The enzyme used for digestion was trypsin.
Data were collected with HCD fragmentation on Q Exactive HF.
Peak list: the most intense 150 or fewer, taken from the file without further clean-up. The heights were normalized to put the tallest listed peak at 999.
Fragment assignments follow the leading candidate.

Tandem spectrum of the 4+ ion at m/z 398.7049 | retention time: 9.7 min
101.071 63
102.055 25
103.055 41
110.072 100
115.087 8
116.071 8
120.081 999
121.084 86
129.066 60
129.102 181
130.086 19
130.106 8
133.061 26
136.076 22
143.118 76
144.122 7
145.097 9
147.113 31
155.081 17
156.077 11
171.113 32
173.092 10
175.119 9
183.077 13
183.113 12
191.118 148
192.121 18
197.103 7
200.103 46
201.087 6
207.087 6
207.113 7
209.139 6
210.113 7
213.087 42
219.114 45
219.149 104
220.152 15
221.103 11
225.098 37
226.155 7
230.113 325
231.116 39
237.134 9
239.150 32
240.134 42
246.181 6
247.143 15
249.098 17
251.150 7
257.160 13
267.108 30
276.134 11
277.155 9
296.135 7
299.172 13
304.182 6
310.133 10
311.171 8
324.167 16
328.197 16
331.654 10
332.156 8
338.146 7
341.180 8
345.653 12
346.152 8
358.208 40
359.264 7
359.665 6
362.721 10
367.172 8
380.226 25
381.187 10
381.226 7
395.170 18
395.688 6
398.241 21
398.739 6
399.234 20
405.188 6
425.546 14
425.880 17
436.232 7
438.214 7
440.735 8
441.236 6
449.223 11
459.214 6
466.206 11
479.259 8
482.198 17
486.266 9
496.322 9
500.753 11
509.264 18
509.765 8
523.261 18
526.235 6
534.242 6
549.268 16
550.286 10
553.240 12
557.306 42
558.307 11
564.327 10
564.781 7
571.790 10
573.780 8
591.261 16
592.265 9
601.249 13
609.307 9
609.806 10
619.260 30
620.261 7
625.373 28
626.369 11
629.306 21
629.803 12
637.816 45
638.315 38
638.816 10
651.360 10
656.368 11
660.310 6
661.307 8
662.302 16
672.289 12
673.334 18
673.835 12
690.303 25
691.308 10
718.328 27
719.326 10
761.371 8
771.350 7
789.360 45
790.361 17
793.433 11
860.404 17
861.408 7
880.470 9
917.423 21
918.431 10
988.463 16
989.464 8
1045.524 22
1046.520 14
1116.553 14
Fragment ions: 133.061 y1+ +N | 230.113 y2+ +P | 358.208 y3+ +K | 486.266 y4+ +Q | 557.306 y5+ +A | 656.368 y6+ +V | 793.433 y7+ +H | 880.470 y8+ +S | 440.735 y8++ | 509.264 y9++ +H | 573.780 y10++ +E | 609.307 y11++ +A | 637.816 y12++ +G | 425.546 y12+++ | 673.334 y13++ +A | 449.223 y13+++ | 247.143 b2+ +VF | 213.087 y2-NH3+ | 341.180 y3-NH3+ | 500.753 y9-NH3++ | 564.781 y10-H2O++ | 629.306 y12-NH3++ | 219.149 a2+ | 129.066 internal AG | 143.118 internal VA-CO | 171.113 internal VA | 173.092 internal AE-CO | 183.077 internal AE-H2O | 191.118 internal FA-CO | 197.103 internal HS-CO | 200.103 internal AQ | 201.087 internal AE | 207.087 internal HS-H2O | 209.139 internal HV-CO | 219.114 internal FA | 225.098 internal HS | 226.155 internal KP | 237.134 internal HV | 249.098 internal EH-H2O | 257.160 internal QK | 267.108 internal EH | 276.134 internal FAG | 299.172 internal VAQ | 324.167 internal SHV | 328.197 internal AQK | 338.146 internal AEH | 395.170 internal GAEH | 436.232 internal HVAQ | 101.071 imm Q | 102.055 imm E | 110.072 imm H | 120.081 imm F | 121.084 imm F isotope | 144.122 internal VA-CO isotope | 192.121 internal FA-CO isotope | 220.152 a2+ isotope | 231.116 y2+ isotope | 425.880 y12+++ isotope | 441.236 y8++ isotope | 509.765 y9++ isotope | 558.307 y5+ isotope | 609.806 y11++ isotope | 629.803 y12-NH3++ isotope | 638.315 y12++ isotope | 638.816 y12++ 2nd isotope | 673.835 y13++ isotope
Candidate: VFAGAEHSHVAQKPN
Conf.: high, 99%
Modifications: none | Formula: C70H106N22O21 | Theoretical neutral mass: 1590.7903 Da | Backbone bonds with an ion: 13 of 14 | Measured neutral mass: 1590.790 Da